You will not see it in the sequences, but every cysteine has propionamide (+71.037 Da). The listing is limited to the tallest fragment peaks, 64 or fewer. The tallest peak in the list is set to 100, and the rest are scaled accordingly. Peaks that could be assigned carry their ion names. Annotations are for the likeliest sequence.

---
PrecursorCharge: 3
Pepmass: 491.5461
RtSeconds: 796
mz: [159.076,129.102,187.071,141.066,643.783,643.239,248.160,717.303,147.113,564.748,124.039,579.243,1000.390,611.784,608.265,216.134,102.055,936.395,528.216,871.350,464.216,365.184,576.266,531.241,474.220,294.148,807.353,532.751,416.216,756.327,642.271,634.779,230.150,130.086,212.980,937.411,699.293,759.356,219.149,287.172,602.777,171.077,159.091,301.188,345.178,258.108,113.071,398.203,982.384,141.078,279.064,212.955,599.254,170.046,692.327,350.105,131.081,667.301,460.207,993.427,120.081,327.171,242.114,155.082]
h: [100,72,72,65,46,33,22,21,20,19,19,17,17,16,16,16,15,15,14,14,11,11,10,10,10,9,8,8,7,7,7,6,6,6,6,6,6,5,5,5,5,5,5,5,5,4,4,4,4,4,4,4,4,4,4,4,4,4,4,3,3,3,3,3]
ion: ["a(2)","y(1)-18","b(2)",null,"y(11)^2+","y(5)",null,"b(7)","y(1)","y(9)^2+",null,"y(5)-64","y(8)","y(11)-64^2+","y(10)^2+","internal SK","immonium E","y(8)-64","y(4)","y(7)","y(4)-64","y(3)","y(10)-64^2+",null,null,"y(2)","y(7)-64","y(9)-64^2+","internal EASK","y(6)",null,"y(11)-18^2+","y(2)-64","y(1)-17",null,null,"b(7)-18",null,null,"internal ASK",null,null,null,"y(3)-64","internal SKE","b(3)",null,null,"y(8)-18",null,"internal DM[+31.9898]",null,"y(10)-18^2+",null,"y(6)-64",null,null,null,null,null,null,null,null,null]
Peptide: GEASKEDIDM[+31.9898]AM[+15.9949]K (fairly high)
Modified residues: dioxidation on M10 and oxidation on M12
Formula: C57H97N15O26S2
Error: -0.4 ppm
Intensity explained: 75%
Measured neutral mass: 1471.616 Da

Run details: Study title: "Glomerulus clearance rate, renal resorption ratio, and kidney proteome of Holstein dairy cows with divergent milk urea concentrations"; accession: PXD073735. Species: Bos taurus. Digested with trypsin. Measurements were performed with Q Exactive HF as the instrument.